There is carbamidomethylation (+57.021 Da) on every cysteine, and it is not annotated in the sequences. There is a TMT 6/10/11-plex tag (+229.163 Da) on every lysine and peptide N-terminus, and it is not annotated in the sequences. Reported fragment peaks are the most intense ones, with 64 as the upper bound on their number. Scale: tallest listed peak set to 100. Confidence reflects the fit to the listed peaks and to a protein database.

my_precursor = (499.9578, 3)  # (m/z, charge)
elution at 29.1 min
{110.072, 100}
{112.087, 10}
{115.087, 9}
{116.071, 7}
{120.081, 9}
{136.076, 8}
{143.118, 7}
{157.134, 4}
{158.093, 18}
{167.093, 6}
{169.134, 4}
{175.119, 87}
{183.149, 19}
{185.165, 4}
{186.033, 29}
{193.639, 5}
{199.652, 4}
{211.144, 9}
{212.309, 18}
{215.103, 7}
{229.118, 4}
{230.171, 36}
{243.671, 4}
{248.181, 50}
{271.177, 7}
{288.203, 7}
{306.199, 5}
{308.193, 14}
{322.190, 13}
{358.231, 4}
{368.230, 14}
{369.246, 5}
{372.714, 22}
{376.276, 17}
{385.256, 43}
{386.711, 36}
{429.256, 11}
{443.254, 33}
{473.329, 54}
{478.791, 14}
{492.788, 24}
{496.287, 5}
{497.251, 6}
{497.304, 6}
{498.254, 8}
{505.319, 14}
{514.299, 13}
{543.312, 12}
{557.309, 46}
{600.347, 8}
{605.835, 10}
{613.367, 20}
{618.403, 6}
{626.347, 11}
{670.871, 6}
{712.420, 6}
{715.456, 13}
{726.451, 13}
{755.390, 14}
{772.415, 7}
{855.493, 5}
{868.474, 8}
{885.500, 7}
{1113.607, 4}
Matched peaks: {"175.119": "y1 +R", "288.203": "y2 +L", "385.256": "y3 +P", "514.299": "y4 +E", "613.367": "y5 +V", "726.451": "y6 +L", "855.493": "y7 +E", "193.639": "b1++ +R", "322.190": "b3++ +QE", "772.415": "b4 +E", "386.711": "b4++", "885.500": "b5 +L", "443.254": "b5++", "492.788": "b6++ +V", "1113.607": "b7 +E", "557.309": "b7++", "605.835": "b8++ +P", "158.093": "y1-NH3", "271.177": "y2-NH3", "368.230": "y3-NH3", "496.287": "y4-H2O", "497.304": "b2-NH3", "626.347": "b3-NH3", "755.390": "b4-NH3", "868.474": "b5-NH3", "183.149": "int(PL-CO)", "211.144": "int(PL)", "229.118": "int(VE)", "112.087": "immonium R-NH3", "230.171": "cleaved tag"}
Best match: RQEELVEPLR
Match confidence: 99%
Mods: only the fixed ones
Formula: C62[13C]4H113N18[15N]O20
Precursor error: +0.1 ppm
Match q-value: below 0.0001
Species: Synechococcus elongatus
Measured neutral mass: 1496.852 Da
Order not shown by the fragments: Q2-E3

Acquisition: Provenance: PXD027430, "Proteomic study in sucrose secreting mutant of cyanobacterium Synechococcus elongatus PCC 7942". Sample from Synechococcus elongatus PCC 7942 = FACHB-805. Protease: trypsin. Spectrometer: Q Exactive HF.